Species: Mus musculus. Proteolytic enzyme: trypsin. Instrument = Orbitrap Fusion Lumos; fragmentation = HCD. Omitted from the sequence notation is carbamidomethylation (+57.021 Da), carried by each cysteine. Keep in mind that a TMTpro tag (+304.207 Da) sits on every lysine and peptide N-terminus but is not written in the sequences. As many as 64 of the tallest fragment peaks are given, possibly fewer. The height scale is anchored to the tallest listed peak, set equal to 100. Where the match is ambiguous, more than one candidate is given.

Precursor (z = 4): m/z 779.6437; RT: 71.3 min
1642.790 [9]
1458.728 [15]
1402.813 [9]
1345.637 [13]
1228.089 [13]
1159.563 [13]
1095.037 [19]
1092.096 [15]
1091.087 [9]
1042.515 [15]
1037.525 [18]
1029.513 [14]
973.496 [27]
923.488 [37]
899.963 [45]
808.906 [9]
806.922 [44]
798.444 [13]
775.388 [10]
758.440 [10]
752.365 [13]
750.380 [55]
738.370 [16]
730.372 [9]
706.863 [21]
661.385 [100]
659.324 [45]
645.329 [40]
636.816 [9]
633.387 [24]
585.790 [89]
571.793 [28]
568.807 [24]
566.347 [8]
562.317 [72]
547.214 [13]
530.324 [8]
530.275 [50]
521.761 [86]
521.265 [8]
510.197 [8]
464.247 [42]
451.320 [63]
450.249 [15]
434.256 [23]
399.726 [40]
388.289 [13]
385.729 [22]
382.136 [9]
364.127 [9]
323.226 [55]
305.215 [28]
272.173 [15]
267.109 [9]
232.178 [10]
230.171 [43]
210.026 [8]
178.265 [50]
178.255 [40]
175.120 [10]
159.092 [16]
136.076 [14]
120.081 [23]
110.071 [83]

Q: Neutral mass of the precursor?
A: 3114.546 Da, obtained as 4 × (m/z − 1.00728).

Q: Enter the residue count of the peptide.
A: 20 residues long.

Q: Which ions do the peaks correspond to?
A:
* 451.320 = y1
* 566.347 = y2
* 923.488 = y5
* 568.807 = y7²⁺
* 706.863 = y9²⁺
* 750.380 = y10²⁺
* 806.922 = y11²⁺
* 899.963 = y12²⁺
* 973.496 = y13²⁺
* 1037.525 = y14²⁺
* 1095.037 = y15²⁺
* 1159.563 = y16²⁺
* 1228.089 = y17²⁺
* 434.256 = b1
* 562.317 = b2
* 661.385 = b3
* 798.444 = b4
* 399.726 = b4²⁺
* 464.247 = b5²⁺
* 1042.515 = b6
* 521.761 = b6²⁺
* 585.790 = b7²⁺
* 659.324 = b8²⁺
* 752.365 = b9²⁺
* 808.906 = b10²⁺
* 633.387 = a3
* 775.388 = prec-NH3⁴⁺
* 267.109 = int(HE)
* 364.127 = int(HED-H2O)
* 382.136 = int(HED)
* 510.197 = int(HEDQ)
* 110.071 = H immonium
* 120.081 = F immonium
* 159.092 = W immonium
* 305.215 = tag ion

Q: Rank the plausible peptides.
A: EQVHEDQFWLSFEGRPMEDK - 99%

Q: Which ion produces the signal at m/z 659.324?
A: The signal at m/z 659.324 is annotated b8²⁺: the first 8 residues (EQVHEDQF), charge 2+.

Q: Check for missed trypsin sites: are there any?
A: Zero.